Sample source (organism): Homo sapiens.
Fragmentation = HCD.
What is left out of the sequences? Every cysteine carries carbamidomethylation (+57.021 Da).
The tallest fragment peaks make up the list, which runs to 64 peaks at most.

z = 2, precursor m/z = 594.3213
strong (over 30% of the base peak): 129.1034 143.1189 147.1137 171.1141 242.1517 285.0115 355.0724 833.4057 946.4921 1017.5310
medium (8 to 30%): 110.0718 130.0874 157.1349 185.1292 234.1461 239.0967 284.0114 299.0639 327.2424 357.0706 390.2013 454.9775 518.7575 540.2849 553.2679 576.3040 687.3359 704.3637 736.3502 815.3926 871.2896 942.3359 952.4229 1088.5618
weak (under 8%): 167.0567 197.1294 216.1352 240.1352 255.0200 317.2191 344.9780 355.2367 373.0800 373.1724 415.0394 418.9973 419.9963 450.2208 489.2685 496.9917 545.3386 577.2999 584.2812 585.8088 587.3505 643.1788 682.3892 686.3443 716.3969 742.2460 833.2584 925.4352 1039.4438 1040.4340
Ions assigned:
y1-H2O 129.10
y1-NH3 130.09
a2 143.12
y1 147.11
internal AI-CO 157.13
b2 171.11
internal AI 185.13
b3 242.15
a4 327.24
b4 355.24
y3-NH3 373.17
y3 390.20
y4 489.27
y5 576.30
precursor-NH3²⁺ 585.81
y6-NH3 687.34
y6 704.36
y7-H2O 815.39
y7 833.41
y8 946.49
y9 1017.53
y10 1088.56
Putative IDs: {"VAAIEQSVNEK": "99%"}
Formula: C50H86N14O19
Monoisotopic mass: 1186.6194 Da
Error: +7.3 ppm
Intensity explained: 57%
Protein match: Alanyl-tRNA editing protein Aarsd1 (AARSD1, Q9BTE6)